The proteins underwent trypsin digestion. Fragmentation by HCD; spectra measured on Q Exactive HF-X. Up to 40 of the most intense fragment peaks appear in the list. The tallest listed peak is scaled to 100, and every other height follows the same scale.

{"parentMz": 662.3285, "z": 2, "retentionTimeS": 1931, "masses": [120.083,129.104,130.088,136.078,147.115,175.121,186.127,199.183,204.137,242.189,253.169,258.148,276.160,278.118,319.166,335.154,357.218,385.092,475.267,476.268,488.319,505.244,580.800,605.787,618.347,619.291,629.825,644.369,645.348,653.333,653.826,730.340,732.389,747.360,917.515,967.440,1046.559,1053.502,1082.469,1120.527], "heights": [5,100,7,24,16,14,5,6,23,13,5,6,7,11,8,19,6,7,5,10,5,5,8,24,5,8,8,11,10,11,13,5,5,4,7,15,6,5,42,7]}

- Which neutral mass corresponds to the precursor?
  A neutral mass of 1322.642 Da follows from (m/z − 1.00728) × 2.

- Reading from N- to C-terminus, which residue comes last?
  It is lysine (K).

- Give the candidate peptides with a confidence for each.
  #1 LKDGYQNWN(deam)GK 99%

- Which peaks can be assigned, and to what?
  {"y1-H2O": 129.104, "y1-NH3": 130.088, "immonium Y": 136.078, "y1": 147.115, "y2-H2O": 186.127, "y2": 204.137, "b2": 242.189, "y3": 319.166, "b3": 357.218, "y4": 505.244, "y10(2+)": 605.787, "y5": 619.291, "y8": 967.440, "y9": 1082.469, "b9": 1120.527}

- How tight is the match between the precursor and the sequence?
  The computed m/z is 662.3200; the error is therefore +12.8 ppm.

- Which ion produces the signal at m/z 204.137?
  Peak m/z 204.137 -> y2: the last 2 residues (GK), charge 1+.